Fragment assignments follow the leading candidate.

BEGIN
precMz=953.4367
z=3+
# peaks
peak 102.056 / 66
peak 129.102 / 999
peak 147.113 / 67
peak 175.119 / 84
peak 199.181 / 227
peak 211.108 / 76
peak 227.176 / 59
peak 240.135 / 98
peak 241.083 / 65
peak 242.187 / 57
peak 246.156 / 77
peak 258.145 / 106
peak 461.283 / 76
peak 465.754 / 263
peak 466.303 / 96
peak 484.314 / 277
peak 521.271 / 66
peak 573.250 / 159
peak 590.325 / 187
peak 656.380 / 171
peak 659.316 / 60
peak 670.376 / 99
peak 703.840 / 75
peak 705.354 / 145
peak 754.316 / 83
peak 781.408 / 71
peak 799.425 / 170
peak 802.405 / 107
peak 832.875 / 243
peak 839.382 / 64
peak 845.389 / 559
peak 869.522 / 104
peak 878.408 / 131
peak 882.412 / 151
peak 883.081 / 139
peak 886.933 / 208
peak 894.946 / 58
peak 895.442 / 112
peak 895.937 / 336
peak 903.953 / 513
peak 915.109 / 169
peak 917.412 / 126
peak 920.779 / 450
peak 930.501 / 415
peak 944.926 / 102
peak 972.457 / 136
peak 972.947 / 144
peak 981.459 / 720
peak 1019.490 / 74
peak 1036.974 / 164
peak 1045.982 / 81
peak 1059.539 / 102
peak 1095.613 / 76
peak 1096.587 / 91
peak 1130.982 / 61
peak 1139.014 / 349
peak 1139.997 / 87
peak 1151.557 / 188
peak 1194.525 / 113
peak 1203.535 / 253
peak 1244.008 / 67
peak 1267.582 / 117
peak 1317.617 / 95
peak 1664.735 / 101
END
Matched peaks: 147.113 y1+, 461.283 y4+, 590.325 y5+, 705.354 y6+, 930.501 y8+, 465.754 y8++, 1059.539 y9+, 1317.617 y11+, 659.316 y11++, 227.176 b2+, 484.314 b4+, 670.376 b6+, 799.425 b7+, 1096.587 b10+, 129.102 y1-H2O+, 521.271 y9-H2O++, 1664.735 y14-H3PO4+, 832.875 y14-H3PO4++, 882.412 y15-H3PO4++, 981.459 y17-H3PO4++, 1045.982 y18-H3PO4++, 1139.014 y20-H3PO4++, 1203.535 y21-H3PO4++, 1244.008 y21-NH3++, 1267.582 y22-H3PO4++, 466.303 b4-H2O+, 781.408 b7-H2O+, 199.181 a2+, 920.779 prec-H3PO4+++, 240.135 internal KE-H2O, 242.187 internal LK, 258.145 internal KE, 102.056 imm(E)
Putative peptide: LLKEGEEPTVYS[Phospho]DEEEPKDESARK (secure, 99%)
Modifications: phosphorylation on S12
Chemical formula: C118H189N30O50P
Monoisotopic mass: 2857.2906 Da
Protein: Membrane-associated progesterone receptor component 1 (PGRMC1, O00264)
Observed mass: 2857.288 Da

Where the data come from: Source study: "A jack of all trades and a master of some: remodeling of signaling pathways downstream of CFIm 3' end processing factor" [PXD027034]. The sample comes from Homo sapiens. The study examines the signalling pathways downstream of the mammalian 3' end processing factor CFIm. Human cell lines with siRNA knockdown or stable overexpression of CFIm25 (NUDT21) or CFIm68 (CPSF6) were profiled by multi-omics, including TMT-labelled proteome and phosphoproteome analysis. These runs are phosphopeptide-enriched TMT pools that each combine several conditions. Sample conditions: material: cultured cells (cell line). The experiment used Q Exactive HF as its mass spectrometer.